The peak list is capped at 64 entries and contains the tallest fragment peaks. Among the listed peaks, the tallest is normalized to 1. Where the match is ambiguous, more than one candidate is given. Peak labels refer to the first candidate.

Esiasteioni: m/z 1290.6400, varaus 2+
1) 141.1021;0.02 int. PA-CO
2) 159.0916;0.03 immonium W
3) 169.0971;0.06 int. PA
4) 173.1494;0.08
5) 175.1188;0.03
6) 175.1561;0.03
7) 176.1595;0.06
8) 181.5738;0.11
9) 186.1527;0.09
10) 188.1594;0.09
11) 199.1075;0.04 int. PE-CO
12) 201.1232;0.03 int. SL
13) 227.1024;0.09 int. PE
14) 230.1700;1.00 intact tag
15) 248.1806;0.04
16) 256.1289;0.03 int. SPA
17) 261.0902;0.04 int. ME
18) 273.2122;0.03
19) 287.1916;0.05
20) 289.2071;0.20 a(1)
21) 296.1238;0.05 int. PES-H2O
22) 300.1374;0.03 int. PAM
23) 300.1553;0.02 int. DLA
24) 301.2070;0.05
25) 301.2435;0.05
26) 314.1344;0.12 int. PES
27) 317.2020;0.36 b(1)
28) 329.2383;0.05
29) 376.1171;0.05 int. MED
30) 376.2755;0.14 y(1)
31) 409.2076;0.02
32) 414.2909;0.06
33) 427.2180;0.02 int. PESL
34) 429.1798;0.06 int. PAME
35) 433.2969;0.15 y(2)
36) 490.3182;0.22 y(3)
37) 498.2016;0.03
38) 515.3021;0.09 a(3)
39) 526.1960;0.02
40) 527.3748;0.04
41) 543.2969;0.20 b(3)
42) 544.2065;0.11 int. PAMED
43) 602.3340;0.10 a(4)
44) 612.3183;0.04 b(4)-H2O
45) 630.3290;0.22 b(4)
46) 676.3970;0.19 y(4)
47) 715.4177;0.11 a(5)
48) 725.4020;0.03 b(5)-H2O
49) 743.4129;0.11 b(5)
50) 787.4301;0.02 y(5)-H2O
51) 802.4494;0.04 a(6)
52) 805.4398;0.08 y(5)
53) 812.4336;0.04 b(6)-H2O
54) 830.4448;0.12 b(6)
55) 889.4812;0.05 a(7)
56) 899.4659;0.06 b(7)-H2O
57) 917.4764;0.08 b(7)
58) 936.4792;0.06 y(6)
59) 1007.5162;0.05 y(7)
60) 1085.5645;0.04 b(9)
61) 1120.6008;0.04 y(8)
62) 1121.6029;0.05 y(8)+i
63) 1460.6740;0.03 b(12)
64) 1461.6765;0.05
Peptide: (tmt)-SPESLSSPAMEDLAMEWGGK(tmt)
Est. probability: 99%
Close rivals: none close
Modified residues: a TMT 6/10/11-plex tag on the N-terminus and a TMT 6/10/11-plex tag on K20
Calculated mass: 2579.2653 Da
Precursor error: +0.0 ppm
Bonds covered: 15 of 19
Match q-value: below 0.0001
Source protein: Microtubule-associated protein 1A (Map1a, Q9QYR6)
Stretches of unproven order: P2-E3, P8-A9, M10-D12

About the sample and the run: Material from Mus musculus was analysed. Recorded for this sample: strain: C57BL/6J background; material: hippocampus; time: postnatal day 20; extract: total proteome (phospho-enrichment flow-through), high-pH reversed-phase fraction; tmt mix: 5 control and 5 Ndr1/2 double knockout hippocampi; fraction: high-pH fraction 4. Proteins were cut into peptides with trypsin. The peptide ions were fragmented by HCD; the mass spectrometer was Orbitrap Eclipse.